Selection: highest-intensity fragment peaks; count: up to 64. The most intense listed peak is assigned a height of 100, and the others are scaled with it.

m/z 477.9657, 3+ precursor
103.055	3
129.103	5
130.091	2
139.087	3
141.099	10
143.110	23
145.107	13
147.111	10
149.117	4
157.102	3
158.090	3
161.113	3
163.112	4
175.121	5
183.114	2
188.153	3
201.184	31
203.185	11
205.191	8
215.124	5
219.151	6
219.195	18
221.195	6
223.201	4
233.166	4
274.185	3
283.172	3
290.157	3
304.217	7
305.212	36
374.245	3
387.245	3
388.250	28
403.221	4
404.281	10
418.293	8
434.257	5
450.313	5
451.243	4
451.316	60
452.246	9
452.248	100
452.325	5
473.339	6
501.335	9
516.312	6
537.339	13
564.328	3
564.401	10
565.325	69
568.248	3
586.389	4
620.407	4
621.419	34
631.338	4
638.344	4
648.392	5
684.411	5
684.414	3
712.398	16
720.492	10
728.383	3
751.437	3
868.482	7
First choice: [iTRAQ8plex]-M[Oxidation]IFVGIK[iTRAQ8plex]
Estimated probability: 99%
Modifications: an iTRAQ 8-plex tag on the N-terminus, oxidation on M1 and an iTRAQ 8-plex tag on K7 | Formula: C53[13C]14H114N14[15N]2O15S | Mass error: -2.0 ppm | Backbone bonds with an ion: 6 of 6 | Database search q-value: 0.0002 | Organism: Homo sapiens | Measured neutral mass: 1430.875 Da | Stretches of unproven order: none
Explained peaks:
451.316 → y1
564.401 → y2
621.419 → y3
720.492 → y4
452.248 → b1
565.325 → b2
712.398 → b3
868.482 → b5
501.335 → b2-CH4SO
537.339 → a2
684.411 → a3
305.212 → cleaved tag

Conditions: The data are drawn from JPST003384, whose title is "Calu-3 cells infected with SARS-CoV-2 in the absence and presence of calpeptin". The sample analysed here came from Homo sapiens. Sample conditions: strain: Calu-3; material: cells. Protease: trypsin. Measured on TripleTOF 5600.